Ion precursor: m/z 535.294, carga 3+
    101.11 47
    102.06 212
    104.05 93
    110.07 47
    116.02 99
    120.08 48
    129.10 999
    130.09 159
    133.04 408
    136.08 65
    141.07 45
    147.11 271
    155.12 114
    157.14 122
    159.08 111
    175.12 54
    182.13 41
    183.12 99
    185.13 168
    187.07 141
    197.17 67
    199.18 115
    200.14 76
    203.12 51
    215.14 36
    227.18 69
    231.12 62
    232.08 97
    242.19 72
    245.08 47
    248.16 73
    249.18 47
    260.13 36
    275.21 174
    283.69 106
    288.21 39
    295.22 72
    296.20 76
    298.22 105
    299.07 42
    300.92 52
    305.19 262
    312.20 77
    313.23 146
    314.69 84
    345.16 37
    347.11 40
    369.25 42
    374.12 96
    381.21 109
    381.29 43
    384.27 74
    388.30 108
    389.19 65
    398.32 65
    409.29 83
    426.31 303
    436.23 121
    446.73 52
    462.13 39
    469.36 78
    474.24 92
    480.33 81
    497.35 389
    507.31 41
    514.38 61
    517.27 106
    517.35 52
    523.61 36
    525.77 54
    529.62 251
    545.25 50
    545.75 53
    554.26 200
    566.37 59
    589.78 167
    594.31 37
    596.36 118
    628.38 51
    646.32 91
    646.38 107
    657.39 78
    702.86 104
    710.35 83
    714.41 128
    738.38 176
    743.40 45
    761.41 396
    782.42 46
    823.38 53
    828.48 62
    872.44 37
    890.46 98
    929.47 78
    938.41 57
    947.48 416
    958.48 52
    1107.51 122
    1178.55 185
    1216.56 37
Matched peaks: [(147.11, "y1 +K"), (275.21, "y2 +K"), (388.30, "y3 +L"), (646.38, "y5 +EE"), (761.41, "y6 +D"), (381.21, "y6++"), (890.46, "y7 +E"), (947.48, "y8 +G"), (474.24, "y8++"), (1107.51, "y9 +C(cam)"), (554.26, "y9++"), (1178.55, "y10 +A"), (589.78, "y10++"), (646.32, "y11++ +I"), (702.86, "y12++ +I"), (738.38, "y13++ +A"), (200.14, "b2 +KA"), (313.23, "b3 +I"), (426.31, "b4 +I"), (497.35, "b5 +A"), (249.18, "b5++"), (657.39, "b6 +C(cam)"), (714.41, "b7 +G"), (958.48, "b9 +ED"), (1216.56, "b11 +EE"), (129.10, "y1-H2O"), (130.09, "y1-NH3"), (628.38, "y5-H2O"), (314.69, "y5-H2O++"), (743.40, "y6-H2O"), (872.44, "y7-H2O"), (929.47, "y8-H2O"), (545.25, "y9-H2O++"), (545.75, "y9-NH3++"), (182.13, "b2-H2O"), (183.12, "b2-NH3"), (295.22, "b3-H2O"), (296.20, "b3-NH3"), (409.29, "b4-NH3"), (480.33, "b5-NH3"), (101.11, "a1"), (398.32, "a4"), (469.36, "a5"), (529.62, "prec-NH3+++"), (157.14, "internal AI-CO"), (159.08, "internal GE-CO"), (185.13, "internal AI"), (187.07, "internal GE"), (199.18, "internal II-CO"), (227.18, "internal II"), (232.08, "internal AC(cam)"), (242.19, "internal LK"), (245.08, "internal ED"), (298.22, "internal AII"), (345.16, "internal IAC(cam)"), (347.11, "internal C(cam)GE"), (369.25, "internal AIIA"), (374.12, "internal EDE"), (462.13, "internal C(cam)GED"), (102.06, "immonium E"), (133.04, "immonium C(cam)")]
Hits:
- KAIIAC(cam)GEDEELKK - very likely, 90%
Elemental formula: C68H118N18O24S; Matched intensity: 76%; Bonds covered: 12 of 13; From protein: UDP-N-acetylmuramate--L-alanine ligase (murC, A0AAW9K8G0); Protein positions: 201-214; Residues the ladder does not order: none

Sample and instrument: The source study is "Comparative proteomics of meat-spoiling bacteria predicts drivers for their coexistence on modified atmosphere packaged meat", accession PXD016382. Sample details: material: bacterial cells; medium: meat simulation medium; time: exponential growth phase. Peptides were generated by digestion with trypsin. MS instrument: Q Exactive HF-X | fragmentation: HCD.